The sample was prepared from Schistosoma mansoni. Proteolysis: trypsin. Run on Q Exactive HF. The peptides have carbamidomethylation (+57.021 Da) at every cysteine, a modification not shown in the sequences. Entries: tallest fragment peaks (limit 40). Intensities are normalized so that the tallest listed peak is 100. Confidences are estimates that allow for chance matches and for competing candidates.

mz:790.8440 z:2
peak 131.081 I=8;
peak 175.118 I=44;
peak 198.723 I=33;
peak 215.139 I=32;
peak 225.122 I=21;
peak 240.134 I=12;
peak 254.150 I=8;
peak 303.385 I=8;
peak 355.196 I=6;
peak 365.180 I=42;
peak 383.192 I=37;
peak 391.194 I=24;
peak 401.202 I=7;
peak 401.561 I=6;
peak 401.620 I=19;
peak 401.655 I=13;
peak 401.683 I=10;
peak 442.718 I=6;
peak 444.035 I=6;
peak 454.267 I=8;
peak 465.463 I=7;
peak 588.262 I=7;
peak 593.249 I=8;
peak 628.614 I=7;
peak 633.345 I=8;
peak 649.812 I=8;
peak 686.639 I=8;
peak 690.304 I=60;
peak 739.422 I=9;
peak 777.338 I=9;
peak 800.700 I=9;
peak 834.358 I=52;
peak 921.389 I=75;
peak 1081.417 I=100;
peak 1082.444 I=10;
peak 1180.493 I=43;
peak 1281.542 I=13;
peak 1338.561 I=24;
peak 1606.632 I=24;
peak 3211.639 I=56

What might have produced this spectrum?
ELGTVCSGSPSDTDR (near certain, 99%)

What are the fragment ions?
y1	175.118
a2	215.139
b2-H2O	225.122
b4-H2O	383.192
y3	391.194
b4	401.202
y5	593.249
y6	690.304
y7	777.338
y8	834.358
y9	921.389
y10	1081.417
y11	1180.493
y12	1281.542
y13	1338.561

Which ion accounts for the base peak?
The identity of the m/z 1081.417 peak is y10: the last 10 residues (CSGSPSDTDR), charge 1+.

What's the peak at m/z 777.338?
mz=777.338; ion=y7; description=the last 7 residues (SPSDTDR), charge 1+

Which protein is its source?
18 kDa Sin3-associated polypeptide (G4M0F3), residues 93 to 107.

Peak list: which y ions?
y1, y3, y5, y6, y7, y8, y9, y10, y11, y12 and y13.